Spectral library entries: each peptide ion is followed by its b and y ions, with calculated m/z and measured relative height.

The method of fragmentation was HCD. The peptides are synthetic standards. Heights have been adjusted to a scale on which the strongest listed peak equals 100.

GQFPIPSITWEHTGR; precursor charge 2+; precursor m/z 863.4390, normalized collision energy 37
(1393.72 : 32.9) "y12"; (1393.69 : 32.9) "b12"; (1296.67 : 4.1) "y11"; (1183.59 : 100.0) "y10";
(1086.53 : 10.8) "y9"; (999.50 : 2.5) "y8"; (886.42 : 24.8) "y7"; (785.37 : 14.3) "y6";
(599.29 : 11.8) "y5"; (592.30 : 12.0) "y10^2"; (470.25 : 18.2) "y4"; (333.16 : 8.8) "b3";
(232.14 : 2.9) "y2"; (186.09 : 56.9) "b2"; (175.12 : 12.6) "y1"

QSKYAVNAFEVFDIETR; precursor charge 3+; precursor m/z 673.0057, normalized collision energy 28
(1226.61 : 2.4) "y10"; (1155.57 : 11.1) "y9"; (1138.55 : 7.7) "b10"; (1009.51 : 25.9) "b9";
(1008.50 : 40.8) "y8"; (944.98 : 1.4) "y16^2"; (901.46 : 1.6) "y15^2"; (879.46 : 54.1) "y7";
(862.44 : 18.7) "b8"; (791.40 : 4.6) "b7"; (780.39 : 100.0) "y6"; (677.36 : 6.2) "b6";
(633.32 : 47.1) "y5"; (578.29 : 4.1) "b5"; (578.29 : 4.1) "y9^2"; (569.78 : 13.8) "b10^2";
(518.29 : 32.5) "y4"; (505.26 : 7.6) "b9^2"; (440.23 : 1.7) "y7^2"; (431.72 : 22.4) "b8^2";
(405.21 : 13.9) "y3"; (396.21 : 5.2) "b7^2"; (390.70 : 3.5) "y6^2"; (276.17 : 18.5) "y2";
(216.10 : 3.8) "b2"; (175.12 : 7.8) "y1"

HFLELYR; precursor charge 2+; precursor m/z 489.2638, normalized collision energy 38
(840.46 : 100.0) "y6"; (693.39 : 99.4) "y5"; (640.35 : 2.8) "b5"; (580.31 : 22.9) "y4";
(527.26 : 7.2) "b4"; (451.27 : 27.1) "y3"; (398.22 : 3.5) "b3"; (338.18 : 7.2) "y2";
(285.13 : 55.9) "b2"; (175.12 : 46.6) "y1"

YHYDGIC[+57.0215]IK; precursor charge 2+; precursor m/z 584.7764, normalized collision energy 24
(1022.44 : 4.3) "b8"; (1005.48 : 1.1) "y8"; (909.36 : 4.5) "b7"; (868.42 : 100.0) "y7";
(749.33 : 4.1) "b6"; (705.36 : 17.8) "y6"; (590.33 : 9.2) "y5"; (579.22 : 4.7) "b4";
(503.24 : 50.1) "y8^2"; (464.19 : 12.8) "b3"; (455.18 : 1.1) "b7^2"; (420.23 : 4.7) "y3";
(301.13 : 73.4) "b2"; (260.20 : 2.6) "y2"; (147.11 : 4.7) "y1"

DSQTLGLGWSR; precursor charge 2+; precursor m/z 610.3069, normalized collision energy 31
(1017.55 : 3.1) "y9"; (889.49 : 43.2) "y8"; (788.44 : 42.4) "y7"; (675.36 : 100.0) "y6";
(618.34 : 13.8) "y5"; (505.25 : 39.2) "y4"; (448.23 : 5.5) "y3"; (432.17 : 13.0) "b4";
(331.12 : 6.0) "b3"; (262.15 : 9.4) "y2"; (203.07 : 5.6) "b2"; (175.12 : 8.3) "y1"

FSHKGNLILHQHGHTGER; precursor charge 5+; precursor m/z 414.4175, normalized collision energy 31
(921.43 : 20.8) "y8"; (793.37 : 35.8) "y7"; (784.41 : 10.9) "b7"; (656.31 : 48.2) "y6";
(642.83 : 24.9) "y11^2"; (599.29 : 23.4) "y5"; (586.29 : 100.0) "y10^2"; (566.30 : 43.9) "y15^3";
(529.75 : 72.2) "y9^2"; (523.61 : 13.6) "y14^3"; (462.23 : 79.2) "y4"; (461.22 : 18.9) "y8^2";
(397.19 : 42.7) "y7^2"; (391.20 : 31.7) "y10^3"; (361.18 : 77.1) "y3"; (353.50 : 29.5) "y9^3";
(328.66 : 16.9) "y6^2"; (304.16 : 12.5) "y2"; (300.15 : 14.3) "y5^2"; (231.62 : 13.4) "y4^2";
(175.12 : 54.8) "y1"

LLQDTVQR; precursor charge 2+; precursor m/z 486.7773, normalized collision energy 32
(859.46 : 18.8) "y7"; (746.38 : 100.0) "y6"; (618.32 : 49.0) "y5"; (571.31 : 0.5) "b5";
(503.29 : 33.0) "y4"; (470.26 : 1.1) "b4"; (430.24 : 2.6) "y7^2"; (402.25 : 7.9) "y3";
(373.69 : 2.5) "y6^2"; (355.23 : 1.9) "b3"; (303.18 : 12.7) "y2"; (252.15 : 1.4) "y4^2";
(227.18 : 14.8) "b2"; (175.12 : 14.6) "y1"

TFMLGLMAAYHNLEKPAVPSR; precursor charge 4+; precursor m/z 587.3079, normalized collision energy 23
(984.03 : 1.8) "y18^2"; (927.49 : 10.1) "y17^2"; (898.98 : 1.7) "y16^2"; (842.44 : 12.9) "y15^2";
(794.39 : 0.7) "b7"; (776.92 : 10.7) "y14^2"; (754.46 : 0.7) "y7"; (749.06 : 3.5) "y20^3";
(741.40 : 8.3) "y13^2"; (705.88 : 5.2) "y12^2"; (700.04 : 100.0) "y19^3"; (695.69 : 0.6) "b19^3";
(663.35 : 1.6) "b6"; (656.36 : 51.7) "y18^3"; (626.36 : 10.9) "y6"; (624.35 : 3.4) "y11^2";
(618.66 : 56.8) "y17^3"; (599.65 : 7.8) "y16^3"; (561.96 : 8.0) "y15^3"; (555.82 : 1.8) "y10^2";
(550.27 : 1.7) "b5"; (518.28 : 4.4) "y14^3"; (494.60 : 1.8) "y13^3"; (493.25 : 4.7) "b4";
(442.25 : 0.8) "y8^2"; (380.16 : 17.3) "b3"; (377.73 : 0.8) "y7^2"; (359.20 : 2.0) "y3";
(313.68 : 6.3) "y6^2"; (249.12 : 44.6) "b2"

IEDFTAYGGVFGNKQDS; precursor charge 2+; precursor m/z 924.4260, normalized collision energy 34
(1605.72 : 4.0) "y15"; (1490.69 : 2.6) "y14"; (1343.62 : 13.0) "y13"; (1242.57 : 21.2) "y12";
(1171.54 : 28.4) "y11"; (1008.47 : 38.5) "y10"; (951.45 : 23.0) "y9"; (894.43 : 8.5) "y8";
(795.36 : 43.8) "y7"; (677.31 : 6.5) "b6"; (648.29 : 39.6) "y6"; (606.28 : 6.2) "b5";
(591.27 : 17.4) "y5"; (505.23 : 5.3) "b4"; (477.23 : 56.6) "y4"; (358.16 : 100.0) "b3";
(349.14 : 11.5) "y3"; (243.13 : 51.1) "b2"; (106.05 : 4.8) "y1"

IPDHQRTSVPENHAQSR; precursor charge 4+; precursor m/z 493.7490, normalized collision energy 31
(1034.54 : 1.7) "b9"; (938.44 : 21.9) "y8"; (935.47 : 1.4) "b8"; (881.42 : 4.5) "y15^2";
(841.39 : 5.4) "y7"; (823.91 : 7.1) "y14^2"; (756.37 : 2.0) "b13^2"; (755.38 : 5.2) "y13^2";
(712.35 : 8.0) "y6"; (691.35 : 3.3) "y12^2"; (687.84 : 4.0) "b12^2"; (630.82 : 2.1) "b11^2";
(620.30 : 100.0) "y16^3"; (613.30 : 0.8) "y11^2"; (599.96 : 0.8) "b16^3"; (598.31 : 10.1) "y5";
(587.95 : 32.3) "y15^3"; (570.95 : 1.7) "b15^3"; (549.61 : 38.4) "y14^3"; (519.26 : 2.0) "y9^2";
(517.77 : 2.2) "b9^2"; (504.58 : 2.3) "b13^3"; (503.92 : 6.1) "y13^3"; (469.73 : 49.4) "y8^2";
(468.24 : 2.5) "b8^2"; (461.24 : 65.7) "y12^3"; (421.20 : 0.8) "y7^2"; (390.21 : 13.9) "y3";
(356.68 : 14.8) "y6^2"; (326.17 : 1.7) "b3"; (299.66 : 10.9) "y5^2"; (262.15 : 2.3) "y2";
(211.14 : 1.7) "b2"; (175.12 : 2.7) "y1"

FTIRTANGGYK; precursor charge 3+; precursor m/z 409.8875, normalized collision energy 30
(918.48 : 2.2) "b9"; (710.35 : 3.6) "y7"; (609.30 : 2.7) "y6"; (540.79 : 100.0) "y10^2";
(538.26 : 4.9) "y5"; (490.27 : 63.5) "y9^2"; (433.73 : 7.2) "y8^2"; (424.22 : 7.6) "y4";
(310.18 : 7.7) "b5^2"; (310.18 : 7.7) "y2"; (249.12 : 6.1) "b2"; (147.11 : 30.2) "y1"

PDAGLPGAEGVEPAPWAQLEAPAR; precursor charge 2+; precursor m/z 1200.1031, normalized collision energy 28
(1945.98 : 20.1) "y19"; (1720.87 : 6.9) "y16"; (1591.82 : 20.7) "y15"; (1435.73 : 32.5) "y13";
(1306.69 : 68.3) "y12"; (1261.61 : 9.2) "b14"; (1138.60 : 31.4) "y10"; (1093.52 : 27.8) "b12";
(1041.55 : 2.6) "y9"; (1030.03 : 5.7) "y20^2"; (973.49 : 100.0) "y19^2"; (964.47 : 22.8) "b11";
(865.41 : 3.6) "b10"; (855.47 : 8.4) "y8"; (808.38 : 24.3) "b9"; (784.43 : 8.7) "y7";
(679.34 : 10.9) "b8"; (656.37 : 9.6) "y6"; (608.30 : 3.2) "b7"; (551.28 : 4.0) "b6";
(543.29 : 9.2) "y5"; (454.23 : 40.7) "b5"; (414.25 : 19.0) "y4"; (343.21 : 22.8) "y3";
(341.15 : 19.5) "b4"; (284.12 : 9.9) "b3"; (213.09 : 7.7) "b2"; (175.12 : 6.5) "y1"